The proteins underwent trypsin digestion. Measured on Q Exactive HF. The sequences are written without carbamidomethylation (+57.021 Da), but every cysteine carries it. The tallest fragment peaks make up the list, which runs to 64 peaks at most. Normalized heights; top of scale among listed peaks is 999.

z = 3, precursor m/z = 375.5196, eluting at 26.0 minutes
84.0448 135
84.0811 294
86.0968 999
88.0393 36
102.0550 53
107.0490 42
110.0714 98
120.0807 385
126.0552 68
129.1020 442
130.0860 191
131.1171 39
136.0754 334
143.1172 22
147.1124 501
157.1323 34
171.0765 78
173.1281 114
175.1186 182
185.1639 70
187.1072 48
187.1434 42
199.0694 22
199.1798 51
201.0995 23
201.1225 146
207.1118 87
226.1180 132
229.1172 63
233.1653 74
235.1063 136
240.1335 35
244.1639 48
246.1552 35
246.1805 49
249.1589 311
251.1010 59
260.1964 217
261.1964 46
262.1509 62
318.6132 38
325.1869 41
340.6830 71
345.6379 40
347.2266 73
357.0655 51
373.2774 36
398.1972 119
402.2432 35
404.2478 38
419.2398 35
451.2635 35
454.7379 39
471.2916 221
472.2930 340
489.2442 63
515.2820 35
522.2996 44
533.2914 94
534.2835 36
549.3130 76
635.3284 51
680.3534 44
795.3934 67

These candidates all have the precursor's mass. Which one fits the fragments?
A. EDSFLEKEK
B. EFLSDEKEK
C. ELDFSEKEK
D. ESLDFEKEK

(D)

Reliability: 99%
Fragment annotation: 147.1124 = y1 | 404.2478 = y3 | 533.2914 = y4 | 680.3534 = y5 | 340.6830 = y5++ | 795.3934 = y6 | 398.1972 = y6++ | 454.7379 = y7++ | 129.1020 = y1-H2O | 130.0860 = y1-NH3 | 515.2820 = y4-H2O | 489.2442 = y8-H2O++ | 199.0694 = b2-H2O | 102.0550 = a1 | 84.0448 = imm E-H2O | 84.0811 = imm K-NH3 | 86.0968 = imm L/I | 88.0393 = imm D | 120.0807 = imm F